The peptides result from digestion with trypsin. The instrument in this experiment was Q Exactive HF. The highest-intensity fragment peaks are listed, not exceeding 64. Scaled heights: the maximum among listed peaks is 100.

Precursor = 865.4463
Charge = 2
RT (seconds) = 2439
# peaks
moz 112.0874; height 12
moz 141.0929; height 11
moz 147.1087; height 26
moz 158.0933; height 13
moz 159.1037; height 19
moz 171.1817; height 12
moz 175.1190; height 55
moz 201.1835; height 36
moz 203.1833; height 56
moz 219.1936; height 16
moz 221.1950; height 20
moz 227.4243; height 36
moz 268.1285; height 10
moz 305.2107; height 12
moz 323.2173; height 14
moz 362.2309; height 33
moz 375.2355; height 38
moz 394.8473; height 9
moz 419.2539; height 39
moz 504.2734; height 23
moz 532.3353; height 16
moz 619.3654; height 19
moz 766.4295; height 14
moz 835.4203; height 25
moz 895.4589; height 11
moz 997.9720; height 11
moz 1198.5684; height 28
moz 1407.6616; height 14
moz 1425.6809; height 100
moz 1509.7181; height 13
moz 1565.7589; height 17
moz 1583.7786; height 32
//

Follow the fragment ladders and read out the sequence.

Precursor: m/z 865.4463; charge: 2+; neutral mass: 1728.878 Da.

y ions, from the C-terminus, starting at water plus a proton (19.018):
y1 175.1190: +156.1012 = R
y3 375.2355: +200.1165 = possibly L/I + S, or T + V
y4 504.2734: +129.0379 = E
y? 835.4203: +331.1469 = residues left unassigned
y? 1198.5684: +363.1481 = residues left unassigned
Taking the last y ion from MH+ leaves 531.32 = possibly L/I + N, or Q + V, after taking off the terminal +304.21

We read the b series from the N-terminus, starting from a proton (1.007):
b1 362.2309: +361.2236 = G with the terminal +304.21
b2 419.2539: +57.0230 = G
b3 532.3353: +113.0814 = L/I
b4 619.3654: +87.0301 = S
b5 766.4295: +147.0641 = F

Across the two ladders, b 766.4295 to the complement of y 835.4203: 129.04 = E

These singly charged ions give only part of the sequence: (+304.21)-GGLSFE<gap 331.1469>E<gap 200.1165>R. Any L could be I.

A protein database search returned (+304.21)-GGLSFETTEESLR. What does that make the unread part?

331.1469 Da is TTE, whose residues add up to 331.138.
200.1165 Da is SL, whose residues add up to 200.116.
The peptide's calculated mass is 1728.884 Da.

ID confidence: 99%
Peak labels: y1 at 175.1190; b2 at 419.2539; y3 at 375.2355; b1 at 362.2309; y10 at 1198.5684; y7 at 835.4203; y4 at 504.2734; b4 at 619.3654; b3 at 532.3353; b5 at 766.4295; y1-NH3 at 158.0933; R-NH3 immonium at 112.0874; cleaved tag at 305.2107